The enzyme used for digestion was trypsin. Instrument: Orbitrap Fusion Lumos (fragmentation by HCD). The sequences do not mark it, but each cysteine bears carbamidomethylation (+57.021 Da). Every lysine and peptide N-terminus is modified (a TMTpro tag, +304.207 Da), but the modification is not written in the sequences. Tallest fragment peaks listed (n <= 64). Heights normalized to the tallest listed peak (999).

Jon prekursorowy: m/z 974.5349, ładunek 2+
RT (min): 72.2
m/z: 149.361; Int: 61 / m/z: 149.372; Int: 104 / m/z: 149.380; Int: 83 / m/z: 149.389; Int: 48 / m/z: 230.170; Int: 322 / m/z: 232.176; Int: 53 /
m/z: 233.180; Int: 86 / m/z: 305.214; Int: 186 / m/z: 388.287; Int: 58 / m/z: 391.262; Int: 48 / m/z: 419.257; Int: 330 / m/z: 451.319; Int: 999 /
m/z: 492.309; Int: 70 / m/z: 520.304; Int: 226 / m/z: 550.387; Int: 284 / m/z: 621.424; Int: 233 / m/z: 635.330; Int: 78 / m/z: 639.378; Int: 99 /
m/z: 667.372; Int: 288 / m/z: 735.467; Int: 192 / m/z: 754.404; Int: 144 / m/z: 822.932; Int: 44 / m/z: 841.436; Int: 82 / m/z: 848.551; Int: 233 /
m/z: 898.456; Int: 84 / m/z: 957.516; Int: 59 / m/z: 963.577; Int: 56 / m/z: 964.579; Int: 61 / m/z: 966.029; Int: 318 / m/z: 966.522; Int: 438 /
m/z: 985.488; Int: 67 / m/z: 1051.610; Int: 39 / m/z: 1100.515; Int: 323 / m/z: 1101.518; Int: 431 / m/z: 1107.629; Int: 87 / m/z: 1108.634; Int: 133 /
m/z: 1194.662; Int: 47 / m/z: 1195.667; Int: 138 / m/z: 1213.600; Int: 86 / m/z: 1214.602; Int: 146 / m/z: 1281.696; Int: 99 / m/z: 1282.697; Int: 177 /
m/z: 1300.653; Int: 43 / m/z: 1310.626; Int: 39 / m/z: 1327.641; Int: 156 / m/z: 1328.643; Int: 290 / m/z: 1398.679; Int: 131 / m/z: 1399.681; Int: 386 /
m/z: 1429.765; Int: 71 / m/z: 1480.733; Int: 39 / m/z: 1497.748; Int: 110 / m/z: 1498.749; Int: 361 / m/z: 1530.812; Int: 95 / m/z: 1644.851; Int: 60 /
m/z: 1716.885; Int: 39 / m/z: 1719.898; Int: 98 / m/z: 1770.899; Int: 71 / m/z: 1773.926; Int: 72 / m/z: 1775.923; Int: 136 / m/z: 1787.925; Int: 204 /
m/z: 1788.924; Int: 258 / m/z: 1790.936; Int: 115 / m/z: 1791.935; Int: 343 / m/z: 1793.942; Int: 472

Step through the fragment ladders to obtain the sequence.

Since the precursor at m/z 974.5349 has charge 2+, its neutral mass is 1947.055 Da.

y ladder, starting at 19.018 for water plus a proton, read from the C-terminus:
y1 451.319: +432.301 = K(+304.21)
y2 550.387: +99.068 = V
y3 621.424: +71.037 = A
y4 735.467: +114.043 = N
y5 848.551: +113.084 = L/I
y6 963.577: +115.026 = D
y8 1107.629: +144.052 = possibly G + S
y9 1194.662: +87.033 = S
y10 1281.696: +87.034 = S
Taking the last y ion from MH+ leaves 666.37 = an open gap

b series, reading in from the N-terminus, initial value a proton (1.007):
b1 419.257: +418.250 = N with the terminal +304.21
b2 520.304: +101.047 = T
b3 667.372: +147.068 = F
b4 754.404: +87.032 = S
b5 841.436: +87.032 = S
b6 898.456: +57.020 = G
b7 985.488: +87.032 = S
b8 1100.515: +115.027 = D
b9 1213.600: +113.085 = L/I
b10 1327.641: +114.041 = N
b11 1398.679: +71.038 = A
b12 1497.748: +99.069 = V
Step from the last b ion to MH+ less water: 432.30 = K(+304.21)

The peptide NTFSSGSDLNAVK is the match, with a theoretical mass of 1947.056 Da. The mass differences alone cannot distinguish L from I.

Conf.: 99%
Identified fragments:
y1	451.319
y2	550.387
y3	621.424
y4	735.467
y5	848.551
y6	963.577
y8	1107.629
y9	1194.662
y10	1281.696
b1	419.257
b2	520.304
b3	667.372
b4	754.404
b5	841.436
b6	898.456
b7	985.488
b8	1100.515
b9	1213.600
b10	1327.641
b11	1398.679
b12	1497.748
b10-NH3	1310.626
b12-NH3	1480.733
a1	391.262
a2	492.309
a3	639.378
p-NH3(2+)	966.029
whole tag	305.214
y6 13C	964.579
p-NH3(2+) 13C	966.522
b8 13C	1101.518